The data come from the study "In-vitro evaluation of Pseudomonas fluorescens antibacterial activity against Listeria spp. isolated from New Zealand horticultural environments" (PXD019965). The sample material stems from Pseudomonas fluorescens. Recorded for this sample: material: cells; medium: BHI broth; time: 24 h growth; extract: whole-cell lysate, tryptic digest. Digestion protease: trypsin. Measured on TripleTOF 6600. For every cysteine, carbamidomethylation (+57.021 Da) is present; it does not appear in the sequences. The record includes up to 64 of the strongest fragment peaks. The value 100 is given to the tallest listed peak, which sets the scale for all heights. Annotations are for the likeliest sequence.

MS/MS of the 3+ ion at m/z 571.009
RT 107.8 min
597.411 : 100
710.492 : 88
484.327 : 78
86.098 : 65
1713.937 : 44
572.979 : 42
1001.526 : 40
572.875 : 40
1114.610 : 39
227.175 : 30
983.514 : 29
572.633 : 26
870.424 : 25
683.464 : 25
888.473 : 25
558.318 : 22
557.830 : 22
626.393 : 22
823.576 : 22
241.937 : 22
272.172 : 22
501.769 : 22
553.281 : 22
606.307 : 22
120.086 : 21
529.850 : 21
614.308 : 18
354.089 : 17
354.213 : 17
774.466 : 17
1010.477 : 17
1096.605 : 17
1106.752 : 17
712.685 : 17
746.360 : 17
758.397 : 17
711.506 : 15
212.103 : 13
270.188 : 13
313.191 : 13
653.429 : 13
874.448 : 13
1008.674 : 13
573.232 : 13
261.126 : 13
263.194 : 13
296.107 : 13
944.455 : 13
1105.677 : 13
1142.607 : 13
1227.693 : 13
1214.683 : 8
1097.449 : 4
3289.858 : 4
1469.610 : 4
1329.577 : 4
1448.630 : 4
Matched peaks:
272.172 → y2 +PR
484.327 → y4 +LV
597.411 → y5 +I
710.492 → y6 +L
823.576 → y7 +L
1008.674 → y9 +NA
227.175 → b2 +LL
606.307 → b5 +ESY
1001.526 → b9
1114.610 → b10 +L
1227.693 → b11 +I
354.213 → y3-NH3
870.424 → b8-H2O
983.514 → b9-H2O
1096.605 → b10-H2O
212.103 → internal-PN
86.098 → immonium L/I
Peptide candidates:
1. LLESYPNALLILVPR, 99%
Modified residues: none
Formula: C81H135N19O21
Theoretical neutral mass: 1710.0080 Da
Explained intensity: 48%
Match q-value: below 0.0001
Neutral mass: 1710.005 Da
Order not shown by the fragments: E3-Y5, N7-A8, L12-V13, P14-R15